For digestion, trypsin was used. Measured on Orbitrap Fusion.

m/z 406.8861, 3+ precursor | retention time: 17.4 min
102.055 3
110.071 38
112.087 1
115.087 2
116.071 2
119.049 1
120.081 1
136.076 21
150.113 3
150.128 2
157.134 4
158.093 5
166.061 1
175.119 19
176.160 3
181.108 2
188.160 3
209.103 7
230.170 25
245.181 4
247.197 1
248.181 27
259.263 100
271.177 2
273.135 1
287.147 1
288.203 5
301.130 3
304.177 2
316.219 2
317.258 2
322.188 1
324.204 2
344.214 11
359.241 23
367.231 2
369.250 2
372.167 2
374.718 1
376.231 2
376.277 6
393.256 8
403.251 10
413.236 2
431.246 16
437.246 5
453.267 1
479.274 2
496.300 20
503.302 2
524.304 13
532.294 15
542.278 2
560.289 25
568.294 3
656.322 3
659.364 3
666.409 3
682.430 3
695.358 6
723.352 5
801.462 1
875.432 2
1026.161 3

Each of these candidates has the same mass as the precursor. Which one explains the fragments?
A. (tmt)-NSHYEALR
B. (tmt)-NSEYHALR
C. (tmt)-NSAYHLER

Option B. Tally of matched b and y ions: 7 for A, 10 for B and 4 for C.

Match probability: 99%
Peaks accounted for: 102.055 [imm E]; 110.071 [imm H]; 112.087 [imm R-NH3]; 136.076 [imm Y]; 158.093 [y1-NH3]; 175.119 [y1]; 181.108 [int HA-CO]; 209.103 [int HA]; 230.170 [tag ion]; 271.177 [y2-NH3]; 273.135 [int YH-CO]; 288.203 [y2]; 301.130 [int YH]; 316.219 [a1]; 322.188 [int HAL]; 344.214 [b1]; 359.241 [y3]; 372.167 [int YHA]; 403.251 [a2]; 413.236 [b2-H2O]; 431.246 [b2]; 479.274 [y4-NH3]; 496.300 [y4]; 532.294 [a3]; 542.278 [b3-H2O]; 560.289 [b3]; 659.364 [y5]; 695.358 [a4]; 723.352 [b4]; 875.432 [y7]